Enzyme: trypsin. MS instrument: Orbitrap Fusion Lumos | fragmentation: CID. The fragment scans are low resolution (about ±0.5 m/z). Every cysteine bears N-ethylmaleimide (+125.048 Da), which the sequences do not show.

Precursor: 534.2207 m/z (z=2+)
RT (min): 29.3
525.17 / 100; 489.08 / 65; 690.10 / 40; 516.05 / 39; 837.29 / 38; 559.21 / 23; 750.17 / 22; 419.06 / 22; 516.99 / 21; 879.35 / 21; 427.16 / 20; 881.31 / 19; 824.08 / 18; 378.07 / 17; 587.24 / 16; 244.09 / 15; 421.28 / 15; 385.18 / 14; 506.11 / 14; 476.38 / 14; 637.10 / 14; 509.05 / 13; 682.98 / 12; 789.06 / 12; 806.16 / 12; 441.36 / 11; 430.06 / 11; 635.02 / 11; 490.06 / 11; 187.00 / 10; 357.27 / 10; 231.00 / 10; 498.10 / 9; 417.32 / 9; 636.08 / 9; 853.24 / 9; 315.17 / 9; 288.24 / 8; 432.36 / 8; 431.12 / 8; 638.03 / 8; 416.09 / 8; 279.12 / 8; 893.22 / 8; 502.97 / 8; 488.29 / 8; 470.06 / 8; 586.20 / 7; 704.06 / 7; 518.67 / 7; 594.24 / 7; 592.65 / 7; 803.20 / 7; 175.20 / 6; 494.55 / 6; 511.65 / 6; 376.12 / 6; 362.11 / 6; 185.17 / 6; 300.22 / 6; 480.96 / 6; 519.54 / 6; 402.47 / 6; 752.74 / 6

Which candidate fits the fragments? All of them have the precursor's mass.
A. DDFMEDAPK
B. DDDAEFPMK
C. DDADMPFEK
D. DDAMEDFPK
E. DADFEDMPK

Candidate A. Matching the b and y ions to the spectrum gives 13 for A, 6 for B, 5 for C, 8 for D and 7 for E.

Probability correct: 99%
Matched peaks: 231.00 is b2 | 244.09 is y2 | 315.17 is y3 | 378.07 is b3 | 430.06 is y4 | 509.05 is b4 | 525.17 is precursor-H2O²⁺ | 559.21 is y5 | 690.10 is y6 | 806.16 is b7-H2O | 824.08 is b7 | 837.29 is y7 | 893.22 is a8